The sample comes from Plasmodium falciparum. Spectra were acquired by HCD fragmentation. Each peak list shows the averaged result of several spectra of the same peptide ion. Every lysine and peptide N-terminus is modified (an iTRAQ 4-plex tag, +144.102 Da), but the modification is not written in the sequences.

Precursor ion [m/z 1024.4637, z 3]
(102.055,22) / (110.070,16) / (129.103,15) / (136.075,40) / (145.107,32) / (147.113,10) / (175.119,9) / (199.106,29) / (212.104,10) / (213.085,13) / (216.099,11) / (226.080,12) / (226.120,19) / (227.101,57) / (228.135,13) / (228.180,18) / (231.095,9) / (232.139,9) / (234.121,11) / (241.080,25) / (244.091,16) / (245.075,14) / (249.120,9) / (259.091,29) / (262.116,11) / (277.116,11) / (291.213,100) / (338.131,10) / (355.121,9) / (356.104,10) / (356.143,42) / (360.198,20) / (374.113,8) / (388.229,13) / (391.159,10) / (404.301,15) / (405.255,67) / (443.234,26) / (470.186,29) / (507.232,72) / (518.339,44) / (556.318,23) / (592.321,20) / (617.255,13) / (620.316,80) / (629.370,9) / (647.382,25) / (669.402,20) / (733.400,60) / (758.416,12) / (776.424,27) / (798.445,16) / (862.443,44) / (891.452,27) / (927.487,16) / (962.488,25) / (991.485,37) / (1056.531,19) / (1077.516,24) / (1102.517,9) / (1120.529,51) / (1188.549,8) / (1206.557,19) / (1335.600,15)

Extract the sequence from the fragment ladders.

Taking the precursor at m/z 1024.4637 with its charge of 3+, we get a neutral mass of 3070.369 Da.

y ladder, starting at 19.018 for water plus a proton, read from the C-terminus:
y1 291.213: +272.195 = K(+144.10)
y2 405.255: +114.042 = N
y3 518.339: +113.084 = L/I
y4 647.382: +129.043 = E
y5 776.424: +129.042 = E
y6 891.452: +115.028 = D
y7 962.488: +71.036 = A
y8 1077.516: +115.028 = D
y9 1206.557: +129.041 = E
y10 1335.600: +129.043 = E
Delta mass, final y ion to intact peptide (MH+): 1735.78 = an unassigned stretch

Take a proton (1.007) as the start and read the b series from the N-terminus:
b1 232.139: +231.132 = S with the terminal +144.10
b2 360.198: +128.059 = Q
b3 507.232: +147.034 = M(+15.99)
b4 620.316: +113.084 = L/I
b5 733.400: +113.084 = L/I
b6 862.443: +129.043 = E
b7 991.485: +129.042 = E
b8 1120.529: +129.044 = E

b 1120.529 plus y 1335.600 differs from the neutral mass plus two protons by 616.25 = an unassigned stretch

These singly charged ions give only part of the sequence: SQM[+15.9949]LLEEE{616.25}EEDADEELNK. I and L are not distinguished.

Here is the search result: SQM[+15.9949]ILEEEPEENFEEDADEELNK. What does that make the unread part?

Gap 616.25 -> PEENF (616.249)
Whole peptide: calculated 3070.369 Da, measured 3070.369.

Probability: 0.99
Labelled peaks: immonium E at 102.06; cleaved tag at 145.11; int. EP-CO at 199.11; int. EN-CO at 216.10; int. EN-H2O at 226.08; int. EP at 227.10; int. LN at 228.14; int. EE-CO at 231.10; b1 at 232.14; int. NF-CO at 234.12; int. EE-H2O at 241.08; int. EN at 244.09; int. ED at 245.08; int. FE-CO at 249.12; int. EE at 259.09; int. NF at 262.12; int. FE at 277.12; y1 at 291.21; int. EEP-H2O at 338.13; int. EED-H2O at 356.10; int. EEP at 356.14; b2 at 360.20; int. EED at 374.11; y2-NH3 at 388.23; int. ENF at 391.16; y2 at 405.26; b3-CH4SO at 443.23; int. PEEN at 470.19; b3 at 507.23; y3 at 518.34; b4-CH4SO at 556.32; a4 at 592.32; int. PEENF at 617.26; b4 at 620.32; y4-H2O at 629.37; y4 at 647.38; b5-CH4SO at 669.40; b5 at 733.40; y5-H2O at 758.42; y5 at 776.42; b6-CH4SO at 798.45; b6 at 862.44; y6 at 891.45; b7-CH4SO at 927.49; y7 at 962.49; b7 at 991.49; b8-CH4SO at 1056.53; y8 at 1077.52; b8-H2O at 1102.52; b8 at 1120.53; y9-H2O at 1188.55; y9 at 1206.56; y10 at 1335.60